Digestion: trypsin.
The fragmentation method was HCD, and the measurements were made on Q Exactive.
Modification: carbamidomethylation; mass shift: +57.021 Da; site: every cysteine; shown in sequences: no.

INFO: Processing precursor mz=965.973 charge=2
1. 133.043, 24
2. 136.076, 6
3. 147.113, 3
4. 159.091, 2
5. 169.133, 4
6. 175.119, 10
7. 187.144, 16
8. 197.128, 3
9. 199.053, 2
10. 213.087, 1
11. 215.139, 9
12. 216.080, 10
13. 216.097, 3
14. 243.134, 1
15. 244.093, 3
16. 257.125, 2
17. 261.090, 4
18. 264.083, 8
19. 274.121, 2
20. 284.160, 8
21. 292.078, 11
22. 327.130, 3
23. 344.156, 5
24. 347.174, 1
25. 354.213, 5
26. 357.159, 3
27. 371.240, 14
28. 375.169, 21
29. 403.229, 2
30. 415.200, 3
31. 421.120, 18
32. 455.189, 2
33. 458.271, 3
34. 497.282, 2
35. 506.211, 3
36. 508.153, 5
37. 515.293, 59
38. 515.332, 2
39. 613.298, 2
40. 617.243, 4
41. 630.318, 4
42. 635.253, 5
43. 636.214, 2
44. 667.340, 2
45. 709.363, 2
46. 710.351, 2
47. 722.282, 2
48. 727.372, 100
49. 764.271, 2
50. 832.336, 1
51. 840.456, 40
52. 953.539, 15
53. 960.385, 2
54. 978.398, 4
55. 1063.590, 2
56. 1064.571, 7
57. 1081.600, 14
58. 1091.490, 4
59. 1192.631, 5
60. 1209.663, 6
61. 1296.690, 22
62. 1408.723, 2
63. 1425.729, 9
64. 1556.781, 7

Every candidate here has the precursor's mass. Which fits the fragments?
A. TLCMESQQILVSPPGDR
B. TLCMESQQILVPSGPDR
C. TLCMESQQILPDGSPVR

Candidate C. Matched b and y ions stand at 17 for A, 16 for B and 20 for C.

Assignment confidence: 0.99
Explained peaks: 175.119 [y1 +R], 371.240 [y3 +PV], 458.271 [y4 +S], 515.293 [y5 +G], 630.318 [y6 +D], 727.372 [y7 +P], 840.456 [y8 +L], 953.539 [y9 +I], 1081.600 [y10 +Q], 1209.663 [y11 +Q], 1296.690 [y12 +S], 1425.729 [y13 +E], 1556.781 [y14 +M], 215.139 [b2 +TL], 375.169 [b3 +C], 506.211 [b4 +M], 635.253 [b5 +E], 722.282 [b6 +S], 978.398 [b8 +QQ], 1091.490 [b9 +I], 354.213 [y3-NH3], 497.282 [y5-H2O], 613.298 [y6-NH3], 709.363 [y7-H2O], 710.351 [y7-NH3], 1063.590 [y10-H2O], 1064.571 [y10-NH3], 1192.631 [y11-NH3], 197.128 [b2-H2O], 357.159 [b3-H2O], 617.243 [b5-H2O], 832.336 [b7-H2O], 960.385 [b8-H2O], 187.144 [a2], 347.174 [a3], 213.087 [int. PD], 216.097 [int. SQ], 257.125 [int. QQ], 261.090 [int. ME], 264.083 [int. CM-CO], 274.121 [int. LC], 284.160 [int. SPV], 292.078 [int. CM], 344.156 [int. SQQ], 421.120 [int. CME], 508.153 [int. CMES], 133.043 [imm. C(cam)]